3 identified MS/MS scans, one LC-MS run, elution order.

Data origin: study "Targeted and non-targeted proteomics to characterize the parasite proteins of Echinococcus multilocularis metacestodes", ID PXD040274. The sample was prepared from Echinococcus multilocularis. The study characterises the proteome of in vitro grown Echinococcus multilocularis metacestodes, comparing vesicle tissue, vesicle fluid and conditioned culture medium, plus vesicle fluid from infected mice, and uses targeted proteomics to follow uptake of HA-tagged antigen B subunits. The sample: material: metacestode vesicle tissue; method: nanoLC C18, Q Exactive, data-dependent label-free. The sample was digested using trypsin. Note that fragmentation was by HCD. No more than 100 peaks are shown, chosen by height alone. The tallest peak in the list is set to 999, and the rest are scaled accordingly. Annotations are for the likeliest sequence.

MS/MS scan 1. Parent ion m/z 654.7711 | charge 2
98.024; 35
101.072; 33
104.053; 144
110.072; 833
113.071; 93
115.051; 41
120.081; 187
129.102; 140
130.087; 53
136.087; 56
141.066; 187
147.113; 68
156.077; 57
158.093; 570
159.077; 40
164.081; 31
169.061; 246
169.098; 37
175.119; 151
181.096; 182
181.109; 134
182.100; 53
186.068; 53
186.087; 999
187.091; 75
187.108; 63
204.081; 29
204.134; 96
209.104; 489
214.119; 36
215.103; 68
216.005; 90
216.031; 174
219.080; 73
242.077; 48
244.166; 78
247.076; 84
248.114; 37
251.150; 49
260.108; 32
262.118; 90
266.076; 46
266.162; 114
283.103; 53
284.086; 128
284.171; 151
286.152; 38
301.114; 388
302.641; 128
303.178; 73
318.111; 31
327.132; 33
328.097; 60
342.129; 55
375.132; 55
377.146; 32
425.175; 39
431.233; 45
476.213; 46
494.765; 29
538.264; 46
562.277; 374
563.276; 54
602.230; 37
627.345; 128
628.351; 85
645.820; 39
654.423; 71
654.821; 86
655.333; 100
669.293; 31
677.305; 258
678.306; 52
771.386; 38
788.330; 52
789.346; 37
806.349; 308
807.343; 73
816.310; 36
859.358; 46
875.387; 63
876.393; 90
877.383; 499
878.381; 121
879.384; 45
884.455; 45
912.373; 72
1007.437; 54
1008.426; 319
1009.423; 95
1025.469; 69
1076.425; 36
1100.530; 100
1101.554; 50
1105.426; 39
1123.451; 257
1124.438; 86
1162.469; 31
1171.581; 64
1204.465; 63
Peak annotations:
m/z 101.072: immonium Q
m/z 104.053: immonium M
m/z 158.093: a2
m/z 169.061: b2-17
m/z 175.119: y1
m/z 186.087: b2
m/z 187.091: b2+i
m/z 219.080: internal DM-28
m/z 247.076: internal DM
m/z 260.108: internal MQ
m/z 283.103: b3-18
m/z 284.086: b3-17
m/z 286.152: y2-17
m/z 301.114: b3
m/z 303.178: y2
m/z 318.111: internal ADM
m/z 375.132: internal DMQ
m/z 431.233: y3
m/z 562.277: y4
m/z 563.276: y4+i
m/z 677.305: y5
m/z 678.306: y5+i
m/z 788.330: y6-18
m/z 806.349: y6
m/z 877.383: y7
m/z 878.381: y7+i
m/z 879.384: y7+2i
m/z 1008.426: y8
m/z 1009.423: y8+i
m/z 1123.451: y9
Peptide call: NADMAEDMQQR, firm
Probable second peptide in the scan: HASEIMENLHK [z=2] - y1 147.113, b2 209.104, y2 284.171, b4 425.175, b5 538.264, y6 771.386, b9 1025.469, y10 1171.581

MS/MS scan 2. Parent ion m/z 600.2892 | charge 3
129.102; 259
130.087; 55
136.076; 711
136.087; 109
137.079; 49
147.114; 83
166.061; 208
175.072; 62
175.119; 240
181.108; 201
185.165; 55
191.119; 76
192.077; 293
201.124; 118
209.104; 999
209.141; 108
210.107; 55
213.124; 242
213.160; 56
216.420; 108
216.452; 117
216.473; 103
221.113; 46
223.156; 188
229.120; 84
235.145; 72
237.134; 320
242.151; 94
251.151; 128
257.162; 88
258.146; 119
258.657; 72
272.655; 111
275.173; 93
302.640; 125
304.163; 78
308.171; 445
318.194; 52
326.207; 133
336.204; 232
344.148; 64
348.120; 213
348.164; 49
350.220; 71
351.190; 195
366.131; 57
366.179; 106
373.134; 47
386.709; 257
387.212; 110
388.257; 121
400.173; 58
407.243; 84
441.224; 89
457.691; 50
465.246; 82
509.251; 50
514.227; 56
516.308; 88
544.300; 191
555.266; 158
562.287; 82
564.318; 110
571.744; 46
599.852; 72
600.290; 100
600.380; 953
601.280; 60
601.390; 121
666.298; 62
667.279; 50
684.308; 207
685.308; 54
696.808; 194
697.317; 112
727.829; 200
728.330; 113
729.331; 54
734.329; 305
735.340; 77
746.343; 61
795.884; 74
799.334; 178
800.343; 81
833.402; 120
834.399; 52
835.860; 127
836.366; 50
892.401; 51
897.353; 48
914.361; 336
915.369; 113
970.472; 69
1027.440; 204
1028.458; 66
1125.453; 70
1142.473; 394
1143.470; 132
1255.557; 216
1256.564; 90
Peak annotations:
m/z 175.119: y1
m/z 181.108: a2
m/z 201.124: internal ID-28
m/z 209.104: b2
m/z 209.141: internal HV-28
m/z 210.107: b2+i
m/z 221.113: y3(2+)
m/z 223.156: internal HI-28
m/z 229.120: internal ID
m/z 237.134: internal HV
m/z 251.151: internal HI
m/z 272.655: b5(2+)
m/z 304.163: y2
m/z 308.171: b3
m/z 336.204: internal HVV
m/z 344.148: internal DID
m/z 350.220: internal VHI
m/z 366.179: internal HID
m/z 386.709: b7(2+)
m/z 387.212: b7(2+)+i
m/z 400.173: y6(2+)
m/z 407.243: b4
m/z 441.224: y3
m/z 457.691: y7(2+)
m/z 465.246: internal VHID
m/z 514.227: y8(2+)
m/z 516.308: a5
m/z 544.300: b5
m/z 555.266: y4
m/z 571.744: y9(2+)
m/z 600.290: precursor(3+)
m/z 666.298: y5-18
m/z 667.279: y5-17
m/z 684.308: y5
m/z 685.308: y5+i
m/z 696.808: y11(2+)
m/z 746.343: y12(2+)
m/z 795.884: y13(2+)
m/z 799.334: y6
m/z 800.343: y6+i
m/z 897.353: y7-17
m/z 914.361: y7
m/z 915.369: y7+i
m/z 1027.440: y8
m/z 1125.453: y9-17
m/z 1142.473: y9
m/z 1143.470: y9+i
m/z 1255.557: y10
m/z 1256.564: y10+i
Peptide call: AHVVHIDIDDENHER, firm

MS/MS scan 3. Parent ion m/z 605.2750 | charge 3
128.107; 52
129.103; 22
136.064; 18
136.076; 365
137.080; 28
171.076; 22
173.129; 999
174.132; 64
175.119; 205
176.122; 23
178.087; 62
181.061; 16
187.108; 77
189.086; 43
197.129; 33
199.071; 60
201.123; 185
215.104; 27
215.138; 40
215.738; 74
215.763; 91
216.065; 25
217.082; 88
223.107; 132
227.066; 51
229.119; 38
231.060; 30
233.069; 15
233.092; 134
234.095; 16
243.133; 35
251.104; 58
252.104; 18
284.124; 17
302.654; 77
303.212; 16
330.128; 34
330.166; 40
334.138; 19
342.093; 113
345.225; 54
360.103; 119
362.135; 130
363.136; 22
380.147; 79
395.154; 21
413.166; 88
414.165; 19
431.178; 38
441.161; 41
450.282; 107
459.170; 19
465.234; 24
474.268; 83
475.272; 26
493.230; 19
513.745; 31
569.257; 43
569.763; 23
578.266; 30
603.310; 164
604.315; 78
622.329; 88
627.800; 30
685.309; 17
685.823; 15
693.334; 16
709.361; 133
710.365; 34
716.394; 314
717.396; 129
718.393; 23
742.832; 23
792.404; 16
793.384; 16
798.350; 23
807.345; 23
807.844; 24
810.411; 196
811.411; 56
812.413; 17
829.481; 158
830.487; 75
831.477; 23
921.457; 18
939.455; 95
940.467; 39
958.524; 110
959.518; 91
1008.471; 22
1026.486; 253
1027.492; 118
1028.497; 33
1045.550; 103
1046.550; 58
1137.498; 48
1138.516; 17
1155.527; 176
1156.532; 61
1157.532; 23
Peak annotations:
m/z 171.076: internal TS-18
m/z 173.129: a2
m/z 174.132: a2+i
m/z 175.119: y1
m/z 176.122: y1+i
m/z 187.108: internal DV-28
m/z 189.086: internal TS
m/z 199.071: internal ES-18
m/z 201.123: b2
m/z 215.104: internal DV
m/z 215.138: internal LE-28
m/z 217.082: internal ES
m/z 229.119: internal VE
m/z 231.060: internal DD
m/z 243.133: internal LE
m/z 303.212: y2
m/z 330.128: internal DDV
m/z 330.166: b3
m/z 342.093: internal EDD-18
m/z 360.103: internal EDD
m/z 431.178: internal DVES
m/z 450.282: y3
m/z 459.170: internal EDDV
m/z 513.745: y9(2+)
m/z 569.257: y10-18(2+)
m/z 569.763: y10-18(2+)+i
m/z 578.266: y10(2+)
m/z 622.329: y5
m/z 627.800: y11(2+)
m/z 685.309: y12(2+)
m/z 709.361: y6
m/z 710.365: y6+i
m/z 742.832: y13(2+)
m/z 792.404: y7-18
m/z 793.384: y7-17
m/z 798.350: y14-18(2+)
m/z 807.345: y14(2+)
m/z 807.844: y14(2+)+i
m/z 810.411: y7
m/z 811.411: y7+i
m/z 812.413: y7+2i
m/z 939.455: y8
m/z 1008.471: y9-18
m/z 1026.486: y9
m/z 1027.492: y9+i
m/z 1028.497: y9+2i
m/z 1155.527: y10
m/z 1156.532: y10+i
m/z 1157.532: y10+2i
Peptide call: SLEDDVESETSGDFKR, firm
Probable second peptide in the scan: YSEIIEEAVR [z=2] - b2 251.104, y3 345.225, b3 380.147, y4 474.268, b4 493.230, y5 603.310, y6 716.394, y7 829.481, y8 958.524, y9 1045.550